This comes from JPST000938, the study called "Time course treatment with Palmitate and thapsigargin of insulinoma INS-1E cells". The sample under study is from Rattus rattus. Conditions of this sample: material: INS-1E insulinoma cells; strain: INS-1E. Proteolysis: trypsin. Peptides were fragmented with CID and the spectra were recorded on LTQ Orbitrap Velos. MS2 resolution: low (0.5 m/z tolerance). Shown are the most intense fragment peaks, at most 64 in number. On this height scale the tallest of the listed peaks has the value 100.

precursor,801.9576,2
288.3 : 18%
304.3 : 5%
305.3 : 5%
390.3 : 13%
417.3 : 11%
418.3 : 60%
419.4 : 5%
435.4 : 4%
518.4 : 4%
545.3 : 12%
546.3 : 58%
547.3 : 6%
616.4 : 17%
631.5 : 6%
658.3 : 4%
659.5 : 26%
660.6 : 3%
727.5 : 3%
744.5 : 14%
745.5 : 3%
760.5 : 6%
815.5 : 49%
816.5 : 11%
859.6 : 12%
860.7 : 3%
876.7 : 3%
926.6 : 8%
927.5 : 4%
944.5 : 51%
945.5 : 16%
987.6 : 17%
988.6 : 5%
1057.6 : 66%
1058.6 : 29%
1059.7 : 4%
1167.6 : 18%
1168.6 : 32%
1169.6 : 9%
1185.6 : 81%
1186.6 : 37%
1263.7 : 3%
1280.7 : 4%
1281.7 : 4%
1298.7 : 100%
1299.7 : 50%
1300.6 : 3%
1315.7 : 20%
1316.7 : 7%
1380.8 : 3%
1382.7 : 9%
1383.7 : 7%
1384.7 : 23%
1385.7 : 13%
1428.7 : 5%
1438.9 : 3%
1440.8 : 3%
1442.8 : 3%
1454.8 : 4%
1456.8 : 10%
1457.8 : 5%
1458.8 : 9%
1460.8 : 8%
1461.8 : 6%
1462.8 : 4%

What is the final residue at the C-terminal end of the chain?
The residue is arginine (R).

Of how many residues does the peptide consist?
It contains 11 residues.

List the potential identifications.
(+304.21)-LQLEAQAQELR 99%

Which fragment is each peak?
m/z 288.3: y2
m/z 417.3: y3
m/z 545.3: y4
m/z 616.4: y5
m/z 744.5: y6
m/z 815.5: y7
m/z 944.5: y8
m/z 1057.6: y9
m/z 1185.6: y10
m/z 418.3: b1
m/z 546.3: b2
m/z 659.5: b3
m/z 859.6: b5
m/z 987.6: b6
m/z 1315.7: b9
m/z 1428.7: b10
m/z 727.5: y6-NH3
m/z 926.6: y8-H2O
m/z 1167.6: y10-H2O
m/z 390.3: a1
m/z 518.4: a2
m/z 631.5: a3
m/z 760.5: a4
m/z 1168.6: y10-NH3 or b8-H2O
m/z 419.4: b1 iso1
m/z 547.3: b2 iso1
m/z 660.6: b3 iso1
m/z 745.5: y6 iso1
m/z 816.5: y7 iso1
m/z 860.7: b5 iso1
m/z 945.5: y8 iso1
m/z 988.6: b6 iso1
m/z 1316.7: b9 iso1